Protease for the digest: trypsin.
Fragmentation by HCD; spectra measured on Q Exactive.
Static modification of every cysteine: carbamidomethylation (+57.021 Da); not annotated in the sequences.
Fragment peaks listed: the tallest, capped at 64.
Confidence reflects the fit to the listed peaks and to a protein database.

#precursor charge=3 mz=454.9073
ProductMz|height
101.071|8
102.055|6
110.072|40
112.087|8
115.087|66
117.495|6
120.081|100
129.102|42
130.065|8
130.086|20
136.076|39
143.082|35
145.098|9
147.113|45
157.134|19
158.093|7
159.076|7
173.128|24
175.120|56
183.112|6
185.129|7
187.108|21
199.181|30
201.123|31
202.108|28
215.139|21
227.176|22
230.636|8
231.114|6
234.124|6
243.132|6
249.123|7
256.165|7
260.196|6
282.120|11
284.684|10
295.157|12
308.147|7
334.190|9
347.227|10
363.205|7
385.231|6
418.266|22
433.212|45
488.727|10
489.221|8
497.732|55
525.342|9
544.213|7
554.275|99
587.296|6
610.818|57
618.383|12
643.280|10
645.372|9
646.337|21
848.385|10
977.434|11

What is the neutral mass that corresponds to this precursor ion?
Neutral mass: 1361.700 Da; formula: (m/z − 1.00728) × 3.

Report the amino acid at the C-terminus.
Arginine (R)

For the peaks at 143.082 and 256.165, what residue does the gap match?
Spacing 113.083 -> leucine or isoleucine (L/I), residue mass 113.084.

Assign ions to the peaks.
175.120 = y1 +R, 230.636 = y3^2 +RE, 295.157 = y4^2 +E, 433.212 = y6^2 +FE, 497.732 = y7^2 +E, 554.275 = y8^2 +L, 610.818 = y9^2 +L, 646.337 = y10^2 +A, 143.082 = b2 +AA, 256.165 = b3 +L, 158.093 = y1-NH3, 848.385 = y6-NH3, 977.434 = y7-NH3, 488.727 = y7-H2O^2, 489.221 = y7-NH3^2, 115.087 = a2, 157.134 = internal-AL-CO, 185.129 = internal-AL, 199.181 = internal-LL-CO, 215.139 = internal-LE-CO, 227.176 = internal-LL, 243.132 = internal-LE, 102.055 = immonium E, 112.087 = immonium R-NH3, 120.081 = immonium F

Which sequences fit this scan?
AALLEFEERER (prob. 99%)

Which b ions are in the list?
b2 and b3.

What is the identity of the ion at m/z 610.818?
The annotation at m/z 610.818 is y9^2, which stands for the last 9 residues (LLEFEERER), charge 2+.